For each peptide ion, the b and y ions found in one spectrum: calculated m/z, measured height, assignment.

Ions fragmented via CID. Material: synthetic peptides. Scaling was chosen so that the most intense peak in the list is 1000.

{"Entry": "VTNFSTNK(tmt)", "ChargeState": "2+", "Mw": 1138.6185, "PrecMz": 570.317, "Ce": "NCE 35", "mz": [201.12, 315.17, 376.28, 413.24, 462.23, 470.26, 490.32, 520.78, 549.27, 591.37, 650.31, 678.40, 764.36, 825.47, 939.51], "intensity": [30, 130, 300, 40, 540, 530, 520, 110, 320, 600, 80, 1000, 70, 240, 90], "assignment": ["b2", "b3", "y1", "y5^2", "b4", "y6^2", "y2", "y7^2", "b5", "y3", "b6", "y4", "b7", "y5", "y6"]}

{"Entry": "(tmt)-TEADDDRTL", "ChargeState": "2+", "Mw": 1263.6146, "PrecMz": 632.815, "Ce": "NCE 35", "mz": [233.15, 331.22, 389.25, 460.26, 504.28, 516.74, 531.30, 567.27, 646.32, 734.33, 761.35, 805.37, 876.38, 934.41], "intensity": [20, 30, 300, 110, 860, 250, 60, 90, 330, 20, 1000, 70, 320, 30], "assignment": ["y2", "b1", "y3", "b2", "y4", "b7^2", "b3", "b8^2", "b4", "y6", "b5", "y7", "b6", "y8"]}

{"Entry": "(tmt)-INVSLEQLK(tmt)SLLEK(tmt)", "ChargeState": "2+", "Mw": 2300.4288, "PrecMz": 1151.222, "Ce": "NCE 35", "mz": [343.25, 376.28, 457.30, 505.32, 556.37, 618.40, 643.40, 644.93, 708.96, 731.49, 742.47, 756.48, 773.48, 785.98, 818.52, 830.03, 842.52, 873.54, 885.52, 899.07, 923.08, 963.59, 980.10, 1013.58, 1126.67, 1175.78, 1288.86, 1416.92, 1483.92, 1545.96, 1570.96, 1659.05, 1684.04, 1746.08, 1797.12, 1845.15, 1926.17, 1959.19], "intensity": [90, 340, 280, 330, 410, 280, 450, 150, 300, 470, 120, 190, 80, 180, 770, 80, 250, 360, 620, 370, 140, 630, 790, 510, 490, 610, 390, 510, 1000, 630, 220, 260, 300, 820, 470, 170, 720, 590], "assignment": ["b1", "y1", "b2", "y2", "b3", "y3", "b4", "y7^2", "y8^2", "y4", "b9^2", "b5", "y9^2", "b10^2", "y5", "y10^2", "b11^2", "y11^2", "b6", "b12^2", "y12^2", "b13^2", "y13^2", "b7", "b8", "y6", "y7", "y8", "b9", "y9", "b10", "y10", "b11", "y11", "b12", "y12", "b13", "y13"]}

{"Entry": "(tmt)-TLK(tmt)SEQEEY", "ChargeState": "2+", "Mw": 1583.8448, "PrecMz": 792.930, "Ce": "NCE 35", "mz": [331.22, 444.30, 509.32, 573.35, 637.87, 702.39, 784.30, 801.56, 888.59, 1017.63, 1141.56, 1145.69, 1254.64, 1274.74], "intensity": [50, 70, 280, 270, 570, 1000, 180, 50, 20, 80, 70, 40, 60, 20], "assignment": ["b1", "b2", "b5^2", "b6^2", "b7^2", "b8^2", "y6", "b3", "b4", "b5", "y7", "b6", "y8", "b7"]}

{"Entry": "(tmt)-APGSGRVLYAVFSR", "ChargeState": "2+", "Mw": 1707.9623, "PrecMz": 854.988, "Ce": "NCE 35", "mz": [301.21, 409.22, 427.76, 455.28, 484.30, 508.29, 542.31, 565.83, 579.32, 584.34, 599.34, 601.35, 627.85, 650.88, 704.89, 724.42, 742.39, 755.44, 767.93, 954.54, 967.59, 1130.65, 1167.66, 1201.69, 1254.70, 1300.76, 1408.77, 1447.83, 1534.86], "intensity": [485, 61, 30, 91, 61, 61, 91, 91, 121, 30, 61, 273, 30, 424, 1000, 545, 273, 212, 515, 364, 61, 91, 30, 91, 30, 182, 151, 151, 394], "assignment": ["b1", "y3", "b7^2", "b3", "b8^2", "y4", "b4", "b9^2", "y5", "y10^2", "b5", "b10^2", "y11^2", "b11^2", "y13^2", "b12^2", "y6", "b6", "b13^2", "y8", "b8", "b9", "y10", "b10", "y11", "b11", "y13", "b12", "b13"]}

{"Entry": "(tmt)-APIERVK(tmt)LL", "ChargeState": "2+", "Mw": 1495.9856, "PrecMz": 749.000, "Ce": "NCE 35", "mz": [301.21, 398.26, 429.31, 511.34, 598.90, 602.44, 626.91, 640.39, 683.45, 701.51, 796.49, 857.61, 895.56, 986.66, 1099.74, 1196.79], "intensity": [400, 20, 90, 40, 430, 140, 660, 290, 690, 170, 70, 380, 40, 50, 30, 1000], "assignment": ["b1", "b2", "y5^2", "b3", "y8^2", "y3", "b7^2", "b4", "b8^2", "y4", "b5", "y5", "b6", "y6", "y7", "y8"]}

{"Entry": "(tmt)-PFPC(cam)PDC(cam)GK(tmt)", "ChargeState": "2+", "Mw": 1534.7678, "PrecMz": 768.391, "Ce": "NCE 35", "mz": [327.22, 376.28, 403.21, 433.30, 474.29, 531.75, 571.34, 593.33, 605.28, 708.35, 731.37, 805.41, 828.43, 943.45, 965.44, 1062.49, 1103.49, 1160.51, 1209.56], "intensity": [20, 160, 10, 40, 540, 50, 20, 810, 30, 50, 210, 410, 20, 730, 80, 1000, 40, 40, 80], "assignment": ["b1", "y1", "y5^2", "y2", "b2", "y7^2", "b3", "y3", "y8^2", "y4", "b4", "y5", "b5", "b6", "y6", "y7", "b7", "b8", "y8"]}

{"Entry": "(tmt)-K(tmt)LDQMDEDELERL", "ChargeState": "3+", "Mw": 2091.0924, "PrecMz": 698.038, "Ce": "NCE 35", "mz": [288.20, 294.22, 350.76, 408.27, 417.25, 472.30, 530.33, 537.82, 587.43, 595.34, 639.29, 659.37, 659.86, 717.37, 774.40, 781.89, 815.54, 838.43, 902.96, 903.44, 981.01, 1018.47, 1149.51, 1277.57, 1392.59], "intensity": [48, 60, 36, 1000, 48, 96, 84, 72, 60, 603, 24, 289, 747, 626, 96, 349, 349, 72, 169, 289, 24, 60, 36, 133, 12], "assignment": ["y2", "b1^2", "b2^2", "b3^2", "y3", "b4^2", "y4", "b5^2", "b1", "b6^2", "y10^2", "y5", "b7^2", "b8^2", "y6", "b9^2", "b3", "b10^2", "b11^2", "y7", "b12^2", "y8", "y9", "y10", "y11"]}

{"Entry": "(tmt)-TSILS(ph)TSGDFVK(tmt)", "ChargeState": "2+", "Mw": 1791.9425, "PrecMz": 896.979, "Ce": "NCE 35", "mz": [331.22, 376.28, 418.25, 441.25, 475.34, 491.77, 531.33, 575.27, 622.41, 644.42, 688.36, 731.87, 737.44, 794.46, 811.42, 881.49, 912.46, 982.54, 999.50, 1056.52, 1149.54, 1171.54, 1262.62, 1318.61, 1375.71, 1417.68, 1462.74], "intensity": [150, 920, 150, 20, 200, 30, 220, 50, 1000, 240, 70, 160, 250, 420, 560, 460, 20, 390, 60, 130, 140, 400, 50, 100, 60, 200, 40], "assignment": ["b1", "y1", "b2", "y6^2", "y2", "y7^2", "b3", "y8^2", "y3", "b4", "y10^2", "y11^2", "y4", "y5", "b5", "y6", "b6", "y7", "b7", "b8", "y8", "b9", "y9", "b10", "y10", "b11", "y11"]}

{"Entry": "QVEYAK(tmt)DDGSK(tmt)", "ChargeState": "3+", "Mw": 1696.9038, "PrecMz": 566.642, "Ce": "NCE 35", "mz": [228.13, 232.16, 260.67, 318.18, 357.18, 376.28, 463.31, 474.77, 520.33, 532.28, 554.32, 589.84, 591.28, 618.31, 635.36, 661.82, 671.37, 735.90, 750.38, 785.43, 948.54], "intensity": [72, 12, 24, 12, 84, 518, 217, 361, 807, 217, 385, 422, 108, 108, 325, 72, 603, 1000, 265, 48, 72], "assignment": ["b2", "y2^2", "y3^2", "y4^2", "b3", "y1", "y2", "b6^2", "y3", "b7^2", "y6^2", "y7^2", "b5", "b9^2", "y4", "b10^2", "y8^2", "y9^2", "y5", "y10^2", "b6"]}

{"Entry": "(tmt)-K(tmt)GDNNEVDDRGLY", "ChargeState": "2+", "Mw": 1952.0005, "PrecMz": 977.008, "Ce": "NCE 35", "mz": [508.29, 558.81, 587.43, 608.34, 623.31, 644.45, 665.85, 683.80, 723.37, 738.34, 759.48, 801.42, 829.93, 837.41, 873.52, 886.47, 966.45, 987.56, 1080.50, 1116.60, 1194.54, 1215.67, 1309.57, 1330.70, 1366.59, 1445.73], "intensity": [460, 60, 180, 30, 940, 40, 100, 10, 150, 90, 880, 240, 100, 140, 80, 390, 20, 60, 60, 180, 680, 80, 30, 1000, 130, 380], "assignment": ["y4", "b6^2", "b1", "b7^2", "y5", "b2", "b8^2", "y12^2", "b9^2", "y6", "b3", "b10^2", "b11^2", "y7", "b4", "b12^2", "y8", "b5", "y9", "b6", "y10", "b7", "y11", "b8", "y12", "b9"]}